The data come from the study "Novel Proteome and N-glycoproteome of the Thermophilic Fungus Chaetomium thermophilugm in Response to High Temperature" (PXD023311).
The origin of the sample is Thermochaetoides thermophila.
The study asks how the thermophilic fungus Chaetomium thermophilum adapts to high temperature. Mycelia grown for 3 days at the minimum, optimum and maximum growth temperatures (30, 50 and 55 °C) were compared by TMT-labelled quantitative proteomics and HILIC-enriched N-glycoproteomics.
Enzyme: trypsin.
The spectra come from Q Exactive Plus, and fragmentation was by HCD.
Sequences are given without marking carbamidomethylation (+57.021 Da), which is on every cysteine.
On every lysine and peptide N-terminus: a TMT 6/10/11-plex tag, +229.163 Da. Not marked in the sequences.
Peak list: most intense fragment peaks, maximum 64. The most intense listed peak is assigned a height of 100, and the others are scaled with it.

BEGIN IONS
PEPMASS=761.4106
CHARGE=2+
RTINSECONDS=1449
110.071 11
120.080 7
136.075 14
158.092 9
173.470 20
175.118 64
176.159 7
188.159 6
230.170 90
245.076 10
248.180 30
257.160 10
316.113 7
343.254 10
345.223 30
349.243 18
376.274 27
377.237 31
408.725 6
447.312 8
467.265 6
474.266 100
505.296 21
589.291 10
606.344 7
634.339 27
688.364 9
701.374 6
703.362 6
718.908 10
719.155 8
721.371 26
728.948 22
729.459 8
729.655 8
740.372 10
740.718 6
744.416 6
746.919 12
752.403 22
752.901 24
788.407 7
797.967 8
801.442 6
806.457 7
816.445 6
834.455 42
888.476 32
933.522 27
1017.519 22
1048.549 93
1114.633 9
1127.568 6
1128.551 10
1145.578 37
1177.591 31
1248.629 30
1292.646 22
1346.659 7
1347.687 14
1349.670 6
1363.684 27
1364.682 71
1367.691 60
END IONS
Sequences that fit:
* FQESLVDEAVR, firm
Calculated monoisotopic mass: 1520.8038 Da
Backbone bonds with an ion: 10 of 10
Stretches of unproven order: none
Assignments:
175.118,y(1)
345.223,y(3)
474.266,y(4)
589.291,y(5)
688.364,y(6)
801.442,y(7)
888.476,y(8)
1017.519,y(9)
1145.578,y(10)
377.237,b(1)
505.296,b(2)
634.339,b(3)
721.371,b(4)
834.455,b(5)
933.522,b(6)
1048.549,b(7)
1177.591,b(8)
1248.629,b(9)
1347.687,b(10)
158.092,y(1)-NH3
257.160,y(2)-NH3
1127.568,y(10)-H2O
1128.551,y(10)-NH3
703.362,b(4)-H2O
816.445,b(5)-H2O
349.243,a(1)
606.344,a(3)
806.457,a(5)
752.403,precursor-H2O++
752.901,precursor-NH3++
245.076,internal DE
316.113,internal DEA
120.080,imm. F
230.170,intact tag